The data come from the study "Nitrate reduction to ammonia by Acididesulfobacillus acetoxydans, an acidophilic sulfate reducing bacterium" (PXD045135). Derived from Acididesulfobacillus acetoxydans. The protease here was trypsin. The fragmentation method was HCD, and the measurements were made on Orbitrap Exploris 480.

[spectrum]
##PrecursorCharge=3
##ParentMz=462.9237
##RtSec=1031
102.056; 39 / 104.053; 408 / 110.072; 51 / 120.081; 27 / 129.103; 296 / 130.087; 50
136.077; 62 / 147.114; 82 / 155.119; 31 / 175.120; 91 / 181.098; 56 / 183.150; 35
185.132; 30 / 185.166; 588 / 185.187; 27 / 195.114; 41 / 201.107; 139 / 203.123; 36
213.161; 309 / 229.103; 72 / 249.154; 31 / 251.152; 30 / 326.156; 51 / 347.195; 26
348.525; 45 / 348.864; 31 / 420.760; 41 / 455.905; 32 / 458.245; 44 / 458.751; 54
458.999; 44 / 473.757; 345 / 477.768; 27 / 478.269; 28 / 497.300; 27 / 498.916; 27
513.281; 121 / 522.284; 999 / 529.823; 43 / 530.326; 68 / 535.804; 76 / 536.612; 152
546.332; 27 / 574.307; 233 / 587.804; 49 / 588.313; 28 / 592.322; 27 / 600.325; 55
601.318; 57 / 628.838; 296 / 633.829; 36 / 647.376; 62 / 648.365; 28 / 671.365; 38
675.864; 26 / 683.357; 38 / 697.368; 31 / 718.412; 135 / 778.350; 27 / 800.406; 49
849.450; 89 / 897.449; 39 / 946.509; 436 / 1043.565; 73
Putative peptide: LVMPPMATAKAEK
Certainty: confident, 99%
Other possibilities: nothing close
Matched intensity: 68%
Species: Acididesulfobacillus acetoxydans
Assigned peaks: imm. E 102.06 | imm. M 104.05 | y1-H2O 129.10 | y1-NH3 130.09 | y1 147.11 | a2 185.17 | internal PP 195.11 | internal MP-CO 201.11 | b2 213.16 | internal MP 229.10 | internal MPP 326.16 | y3 347.20 | y10+++ 348.53 | y9++ 473.76 | y10-H2O++ 513.28 | y10++ 522.28 | y5 546.33 | y11++ 587.80 | internal PMATAK 600.33 | y6 647.38 | y7 718.41 | y8 849.45 | y9 946.51 | y10 1043.57